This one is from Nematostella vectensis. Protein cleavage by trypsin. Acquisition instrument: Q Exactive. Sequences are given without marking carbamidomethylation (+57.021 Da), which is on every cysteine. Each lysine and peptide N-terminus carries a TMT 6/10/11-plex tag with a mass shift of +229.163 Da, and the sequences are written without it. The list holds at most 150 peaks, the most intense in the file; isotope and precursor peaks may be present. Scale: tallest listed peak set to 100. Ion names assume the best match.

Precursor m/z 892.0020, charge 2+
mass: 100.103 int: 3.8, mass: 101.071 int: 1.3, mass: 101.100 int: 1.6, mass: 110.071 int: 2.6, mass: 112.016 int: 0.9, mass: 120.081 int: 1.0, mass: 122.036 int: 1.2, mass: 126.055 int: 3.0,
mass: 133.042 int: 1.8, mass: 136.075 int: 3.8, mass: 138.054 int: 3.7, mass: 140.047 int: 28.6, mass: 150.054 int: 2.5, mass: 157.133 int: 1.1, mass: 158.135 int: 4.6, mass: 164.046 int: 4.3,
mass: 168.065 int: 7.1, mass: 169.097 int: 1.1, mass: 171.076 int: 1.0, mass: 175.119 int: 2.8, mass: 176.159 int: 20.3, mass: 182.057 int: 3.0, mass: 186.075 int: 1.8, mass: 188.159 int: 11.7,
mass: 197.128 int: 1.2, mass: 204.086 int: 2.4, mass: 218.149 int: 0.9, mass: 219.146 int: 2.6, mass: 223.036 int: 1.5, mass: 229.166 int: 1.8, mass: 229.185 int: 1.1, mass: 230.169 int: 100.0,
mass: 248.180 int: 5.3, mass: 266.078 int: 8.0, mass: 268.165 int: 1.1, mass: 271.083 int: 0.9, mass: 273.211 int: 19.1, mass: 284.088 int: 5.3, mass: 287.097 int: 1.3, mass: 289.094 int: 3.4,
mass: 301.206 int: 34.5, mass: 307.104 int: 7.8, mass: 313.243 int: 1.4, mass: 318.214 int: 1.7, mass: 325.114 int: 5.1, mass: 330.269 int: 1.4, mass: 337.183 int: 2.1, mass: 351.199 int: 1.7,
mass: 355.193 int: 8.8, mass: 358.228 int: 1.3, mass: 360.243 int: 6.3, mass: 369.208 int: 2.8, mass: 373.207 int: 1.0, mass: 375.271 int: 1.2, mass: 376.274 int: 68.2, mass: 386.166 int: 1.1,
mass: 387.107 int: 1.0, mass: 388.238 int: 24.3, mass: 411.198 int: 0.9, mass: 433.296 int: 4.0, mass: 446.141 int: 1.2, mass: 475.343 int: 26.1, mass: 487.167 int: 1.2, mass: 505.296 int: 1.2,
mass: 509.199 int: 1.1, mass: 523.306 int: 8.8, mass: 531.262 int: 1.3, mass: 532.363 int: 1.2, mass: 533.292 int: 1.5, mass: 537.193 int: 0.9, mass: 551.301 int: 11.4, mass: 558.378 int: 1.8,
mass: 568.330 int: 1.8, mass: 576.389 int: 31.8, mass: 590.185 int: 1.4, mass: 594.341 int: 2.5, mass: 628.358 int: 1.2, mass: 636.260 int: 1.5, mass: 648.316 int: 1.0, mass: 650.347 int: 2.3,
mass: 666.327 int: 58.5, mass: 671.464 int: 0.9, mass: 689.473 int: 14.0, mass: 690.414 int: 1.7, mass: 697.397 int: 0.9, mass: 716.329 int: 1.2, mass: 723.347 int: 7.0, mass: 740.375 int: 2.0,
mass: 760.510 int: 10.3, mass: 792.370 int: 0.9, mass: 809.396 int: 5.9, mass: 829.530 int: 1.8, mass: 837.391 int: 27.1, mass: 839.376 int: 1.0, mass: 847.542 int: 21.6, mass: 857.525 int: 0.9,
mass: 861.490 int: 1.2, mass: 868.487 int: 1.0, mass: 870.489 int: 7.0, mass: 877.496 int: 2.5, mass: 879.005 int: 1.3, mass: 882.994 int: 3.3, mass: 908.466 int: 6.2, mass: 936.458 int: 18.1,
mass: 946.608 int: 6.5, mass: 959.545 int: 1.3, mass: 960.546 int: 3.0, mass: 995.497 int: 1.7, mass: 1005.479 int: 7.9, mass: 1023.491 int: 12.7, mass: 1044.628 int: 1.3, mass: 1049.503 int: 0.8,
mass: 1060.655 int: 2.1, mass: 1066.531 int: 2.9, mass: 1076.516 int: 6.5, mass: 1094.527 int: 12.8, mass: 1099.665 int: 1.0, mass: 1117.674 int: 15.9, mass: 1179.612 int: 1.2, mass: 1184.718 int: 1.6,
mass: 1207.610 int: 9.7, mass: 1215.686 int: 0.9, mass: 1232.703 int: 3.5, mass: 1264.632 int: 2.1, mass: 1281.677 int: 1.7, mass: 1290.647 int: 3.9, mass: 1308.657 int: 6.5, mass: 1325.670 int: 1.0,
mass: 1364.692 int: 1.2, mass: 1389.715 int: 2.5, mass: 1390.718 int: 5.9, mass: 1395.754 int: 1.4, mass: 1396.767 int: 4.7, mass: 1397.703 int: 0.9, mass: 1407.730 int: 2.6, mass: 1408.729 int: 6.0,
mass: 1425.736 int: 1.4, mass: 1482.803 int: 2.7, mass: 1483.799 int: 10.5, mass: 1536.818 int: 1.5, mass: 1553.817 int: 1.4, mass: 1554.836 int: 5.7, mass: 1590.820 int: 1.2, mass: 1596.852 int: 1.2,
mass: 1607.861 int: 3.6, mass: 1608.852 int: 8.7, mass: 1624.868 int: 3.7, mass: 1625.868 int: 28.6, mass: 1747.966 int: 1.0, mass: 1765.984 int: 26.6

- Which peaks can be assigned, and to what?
  376.274 is y1+ | 475.343 is y2+ | 576.389 is y3+ | 689.473 is y4+ | 760.510 is y5+ | 847.542 is y6+ | 946.608 is y7+ | 1060.655 is y8+ | 1117.674 is y9+ | 1232.703 is y10+ | 1395.754 is y11+ | 1482.803 is y12+ | 301.206 is b1+ | 388.238 is b2+ | 551.301 is b3+ | 666.327 is b4+ | 723.347 is b5+ | 837.391 is b6+ | 936.458 is b7+ | 1023.491 is b8+ | 1094.527 is b9+ | 1207.610 is b10+ | 1308.657 is b11+ | 1407.730 is b12+ | 558.378 is y3-H2O+ | 671.464 is y4-H2O+ | 829.530 is y6-H2O+ | 1099.665 is y9-H2O+ | 533.292 is b3-H2O+ | 648.316 is b4-H2O+ | 1005.479 is b8-H2O+ | 1076.516 is b9-H2O+ | 1290.647 is b11-H2O+ | 1389.715 is b12-H2O+ | 273.211 is a1+ | 360.243 is a2+ | 523.306 is a3+ | 809.396 is a6+ | 908.466 is a7+ | 995.497 is a8+ | 1066.531 is a9+ | 1179.612 is a10+ | 882.994 is parent-H2O++ | 287.097 is int(DGN) | 373.207 is int(SALT) | 386.166 is int(DGNV) | 136.075 is imm(Y) | 230.169 is tag ion

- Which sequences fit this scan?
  {"ASYDGNVSALTVK": 0.99}

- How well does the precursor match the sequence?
  The calculated m/z equals 892.0037; accordingly, the error equals -1.9 ppm.

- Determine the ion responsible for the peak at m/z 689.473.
  m/z 689.473 = y4+; the last 4 residues (LTVK), charge 1+.

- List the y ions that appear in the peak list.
  y1, y2, y3, y4, y5, y6, y7, y8, y9, y10, y11 and y12.